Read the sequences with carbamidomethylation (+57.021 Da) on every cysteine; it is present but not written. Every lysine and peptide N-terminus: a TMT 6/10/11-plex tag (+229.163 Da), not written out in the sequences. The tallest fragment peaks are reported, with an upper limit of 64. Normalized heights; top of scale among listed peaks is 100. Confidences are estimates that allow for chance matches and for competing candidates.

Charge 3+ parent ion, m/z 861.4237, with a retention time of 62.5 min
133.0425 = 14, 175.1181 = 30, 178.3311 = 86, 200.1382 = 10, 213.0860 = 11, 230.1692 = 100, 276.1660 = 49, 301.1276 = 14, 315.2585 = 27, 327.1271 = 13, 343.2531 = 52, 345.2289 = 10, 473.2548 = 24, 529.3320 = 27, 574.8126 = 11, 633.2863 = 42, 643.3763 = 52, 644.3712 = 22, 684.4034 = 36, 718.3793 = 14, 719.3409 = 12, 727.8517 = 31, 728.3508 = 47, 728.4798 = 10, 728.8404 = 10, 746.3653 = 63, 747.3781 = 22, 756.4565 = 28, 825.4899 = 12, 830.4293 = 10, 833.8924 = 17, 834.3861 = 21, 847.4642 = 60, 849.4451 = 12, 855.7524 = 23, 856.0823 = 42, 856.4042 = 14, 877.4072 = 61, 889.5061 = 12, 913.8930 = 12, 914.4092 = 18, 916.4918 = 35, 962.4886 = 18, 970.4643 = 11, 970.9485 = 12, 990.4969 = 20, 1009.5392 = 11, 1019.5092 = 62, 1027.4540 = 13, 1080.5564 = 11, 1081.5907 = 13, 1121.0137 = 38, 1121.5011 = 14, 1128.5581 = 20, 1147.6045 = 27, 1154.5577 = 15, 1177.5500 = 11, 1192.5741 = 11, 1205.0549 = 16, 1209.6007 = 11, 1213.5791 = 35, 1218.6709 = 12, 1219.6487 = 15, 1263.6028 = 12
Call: LWNLCPDNMEACKSETR
Estimated confidence: confident, 99%
Other possibilities: none found
Mods: only the fixed ones | Formula: C103[13C]8H178N28[15N]2O34S3 | Theoretical neutral mass: 2581.2493 Da | Precursor error: -0.0 ppm | Cleavages seen: 11 of 16 | Source protein: THO complex subunit 1 (THOC1, Q96FV9) | Taxon: Homo sapiens | Measured neutral mass: 2581.249 Da
Identified fragments: [(133.0425, "imm(C(cam))"), (175.1181, "y1"), (230.1692, "cleaved tag"), (276.1660, "y2"), (315.2585, "a1"), (327.1271, "internal-PDN"), (343.2531, "b1"), (529.3320, "b2"), (643.3763, "b3"), (719.3409, "y10-17^2"), (727.8517, "y10^2"), (728.3508, "y10^2 13C"), (756.4565, "b4"), (833.8924, "y12^2"), (855.7524, "precursor-17^3"), (856.0823, "precursor-17^3 13C"), (913.8930, "y13^2"), (916.4918, "b5"), (970.4643, "y14^2"), (1009.5392, "y6"), (1027.4540, "y15^2"), (1080.5564, "y7"), (1128.5581, "b7"), (1192.5741, "y8-17"), (1209.6007, "y8")]

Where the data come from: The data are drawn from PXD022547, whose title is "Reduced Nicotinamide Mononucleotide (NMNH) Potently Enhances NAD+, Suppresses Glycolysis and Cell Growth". The sample analysed here came from Homo sapiens. Experimental condition: material: cultured cells. The peptides come from proteins digested with trypsin. Acquisition details: instrument Orbitrap Fusion Lumos, fragmentation HCD.